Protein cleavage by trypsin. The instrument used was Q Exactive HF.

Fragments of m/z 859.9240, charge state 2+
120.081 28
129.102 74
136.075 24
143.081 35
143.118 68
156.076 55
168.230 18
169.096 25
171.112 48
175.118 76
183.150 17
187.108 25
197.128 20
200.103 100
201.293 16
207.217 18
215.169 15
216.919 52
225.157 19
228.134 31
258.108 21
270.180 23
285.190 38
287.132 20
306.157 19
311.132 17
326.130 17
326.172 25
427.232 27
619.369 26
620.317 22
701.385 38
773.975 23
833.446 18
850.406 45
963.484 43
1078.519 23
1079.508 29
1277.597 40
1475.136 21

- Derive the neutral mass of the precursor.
  1717.833 Da, from (m/z − 1.00728) × 2.

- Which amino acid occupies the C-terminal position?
  Residue: arginine (R).

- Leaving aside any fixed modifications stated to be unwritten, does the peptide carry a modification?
  No reportable modification.

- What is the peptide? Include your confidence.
  AAGLEAQDLTESNIMR
Certainty: 99%

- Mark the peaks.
  * 143.081 = b2
* 175.118 = y1
* 200.103 = b3
* 306.157 = y2
* 620.317 = y5
* 850.406 = y7
* 963.484 = y8
* 1078.519 = y9
* 1277.597 = y11